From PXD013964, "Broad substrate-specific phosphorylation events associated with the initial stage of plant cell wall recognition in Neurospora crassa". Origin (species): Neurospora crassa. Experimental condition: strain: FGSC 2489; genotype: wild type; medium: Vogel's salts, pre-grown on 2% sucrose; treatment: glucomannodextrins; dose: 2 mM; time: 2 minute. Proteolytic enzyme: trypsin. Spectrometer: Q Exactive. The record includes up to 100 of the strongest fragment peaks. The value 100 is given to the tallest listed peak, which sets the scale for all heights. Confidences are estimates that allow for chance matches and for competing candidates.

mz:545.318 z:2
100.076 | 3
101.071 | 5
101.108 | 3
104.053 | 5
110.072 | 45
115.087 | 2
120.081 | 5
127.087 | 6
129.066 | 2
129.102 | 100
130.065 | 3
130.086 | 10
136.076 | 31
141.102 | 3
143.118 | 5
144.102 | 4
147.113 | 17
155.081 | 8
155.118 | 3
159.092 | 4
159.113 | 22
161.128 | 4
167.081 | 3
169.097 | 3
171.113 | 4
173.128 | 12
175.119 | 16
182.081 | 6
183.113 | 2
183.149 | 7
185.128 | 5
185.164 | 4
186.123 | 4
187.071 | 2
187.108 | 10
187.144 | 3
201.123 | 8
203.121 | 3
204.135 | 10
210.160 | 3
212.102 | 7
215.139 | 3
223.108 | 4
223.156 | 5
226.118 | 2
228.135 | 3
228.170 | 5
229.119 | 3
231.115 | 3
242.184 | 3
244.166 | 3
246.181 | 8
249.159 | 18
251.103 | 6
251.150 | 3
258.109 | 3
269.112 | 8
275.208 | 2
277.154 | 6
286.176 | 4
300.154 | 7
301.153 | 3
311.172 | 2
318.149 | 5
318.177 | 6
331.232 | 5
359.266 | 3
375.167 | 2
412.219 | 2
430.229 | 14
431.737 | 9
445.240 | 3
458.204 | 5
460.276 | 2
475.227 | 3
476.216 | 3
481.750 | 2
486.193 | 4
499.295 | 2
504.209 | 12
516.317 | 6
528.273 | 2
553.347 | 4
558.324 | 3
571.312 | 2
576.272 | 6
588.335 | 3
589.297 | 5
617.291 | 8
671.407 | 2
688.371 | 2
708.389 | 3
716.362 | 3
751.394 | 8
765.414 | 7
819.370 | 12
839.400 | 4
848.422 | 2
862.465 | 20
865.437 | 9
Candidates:
  KVPGYGEIVK | 99%
Theoretical neutral mass: 1088.6230 Da; Backbone bonds with an ion: 6 of 9; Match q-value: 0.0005; Protein's organism: Neurospora crassa; Observed mass: 1088.621 Da
Peak labels: 101.108 [a1] | 129.102 [y1-H2O] | 130.086 [y1-NH3] | 136.076 [Imm-Y] | 147.113 [y1] | 210.160 [b2-H2O] | 228.170 [b2] | 246.181 [y2] | 359.266 [y3] | 431.737 [y8^2] | 708.389 [y6] | 765.414 [y7] | 862.465 [y8]